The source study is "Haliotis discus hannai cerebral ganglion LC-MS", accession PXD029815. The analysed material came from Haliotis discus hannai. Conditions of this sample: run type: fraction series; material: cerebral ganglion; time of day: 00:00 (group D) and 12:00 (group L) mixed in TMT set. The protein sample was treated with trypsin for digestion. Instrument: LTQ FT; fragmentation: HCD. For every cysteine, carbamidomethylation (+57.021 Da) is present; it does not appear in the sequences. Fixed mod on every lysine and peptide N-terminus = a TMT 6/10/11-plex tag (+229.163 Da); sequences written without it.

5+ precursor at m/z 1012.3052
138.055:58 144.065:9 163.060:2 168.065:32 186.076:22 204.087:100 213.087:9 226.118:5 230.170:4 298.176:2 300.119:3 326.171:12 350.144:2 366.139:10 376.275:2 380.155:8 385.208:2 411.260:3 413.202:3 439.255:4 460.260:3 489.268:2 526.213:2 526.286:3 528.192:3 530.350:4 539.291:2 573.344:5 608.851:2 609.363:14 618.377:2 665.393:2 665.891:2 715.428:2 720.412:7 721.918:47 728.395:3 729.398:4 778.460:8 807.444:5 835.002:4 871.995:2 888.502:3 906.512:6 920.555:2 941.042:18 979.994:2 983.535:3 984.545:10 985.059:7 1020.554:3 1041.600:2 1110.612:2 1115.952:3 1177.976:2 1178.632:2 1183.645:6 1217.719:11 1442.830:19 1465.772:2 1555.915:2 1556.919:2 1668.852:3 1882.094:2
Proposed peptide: TELFSVNGTSLSPDILPQPTVAYRPGK, glycosylated (about 1712 Da of glycan, composition uncertain) (90%)
Measured neutral mass: 5056.490 Da
Fragment ions:
- y1, 376.275
- y3, 530.350
- y6, 920.555
- y9, 1217.719
- y9²⁺, 609.363
- y11, 1442.830
- y11²⁺, 721.918
- y12, 1555.915
- y12²⁺, 778.460
- y13²⁺, 835.002
- y15²⁺, 941.042
- b2, 460.260
- b3, 573.344
- b4, 720.412
- b5, 807.444
- b6, 906.512
- b7, 1020.554
- b9, 1178.632
- b12, 1465.772
- b6-H2O, 888.502
- oxonium HexNAc fragment, 138.055
- oxonium HexNAc fragment, 144.065
- oxonium HexNAc-2H2O, 168.065
- oxonium HexNAc-H2O, 186.076
- oxonium HexNAc, 204.087
- oxonium HexHexNAc, 366.139
- oxonium Hex2HexNAc, 528.192
- Y0³⁺, 1115.952
- Y1³⁺, 1183.645
- int(PD), 213.087
- int(PQ), 226.118
- int(LSP), 298.176
- int(SPD), 300.119
- int(PDI), 326.171
- int(SLSP), 385.208
- int(LSPD), 413.202
- int(PDIL), 439.255
- intact tag, 230.170
- y12 iso1, 1556.919